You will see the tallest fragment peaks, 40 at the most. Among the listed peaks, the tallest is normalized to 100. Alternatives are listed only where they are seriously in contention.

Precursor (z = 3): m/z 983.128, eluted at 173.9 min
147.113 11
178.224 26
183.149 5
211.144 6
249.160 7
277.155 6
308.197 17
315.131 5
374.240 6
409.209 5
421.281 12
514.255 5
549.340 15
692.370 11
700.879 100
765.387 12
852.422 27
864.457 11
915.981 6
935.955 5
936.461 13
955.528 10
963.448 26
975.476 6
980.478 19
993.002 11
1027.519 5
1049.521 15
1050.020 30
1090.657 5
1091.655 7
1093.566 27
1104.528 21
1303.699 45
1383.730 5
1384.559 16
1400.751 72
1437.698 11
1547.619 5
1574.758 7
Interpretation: YLAGADPSTVEMC[+45.9877]YPPIIQSGGNYNLK, 90%
Modifications: methylthio (MMTS) blocking on C13
Theoretical neutral mass: 2946.3602 Da
Matched intensity: 74%
Bonds covered: 12 of 26
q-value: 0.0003
Neutral mass: 2946.362 Da
Stretches of unproven order: Y1-L2, A3-V10, M12-C13, P16-I17, G21-Y24, N25-L26
Assigned peaks: y13++ at 700.879, y13+ at 1400.751, y12+ at 1303.699, y8+ at 852.422, y10+ at 1093.566, y9-NH3+ at 963.448, b11+ at 1104.528, y9+ at 980.478, PPI internal at 308.197, b13+ at 1384.559, PPIIQ internal at 549.340, PPII internal at 421.281, y7+ at 765.387, y1+ at 147.113, y13-NH3++ at 692.370, a2+ at 249.160, b10+ at 975.476, PI internal at 211.144, b2+ at 277.155, y3+ at 374.240, b14+ at 1547.619, y13-NH3+ at 1383.730, AGAD internal at 315.131, PI-CO internal at 183.149

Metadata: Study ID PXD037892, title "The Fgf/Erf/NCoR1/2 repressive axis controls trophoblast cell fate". Source organism: Mus musculus. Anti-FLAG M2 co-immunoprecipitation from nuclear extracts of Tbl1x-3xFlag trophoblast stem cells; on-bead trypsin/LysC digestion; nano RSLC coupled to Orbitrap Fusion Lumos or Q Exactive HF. Proteins were digested with trypsin. The method of fragmentation was HCD.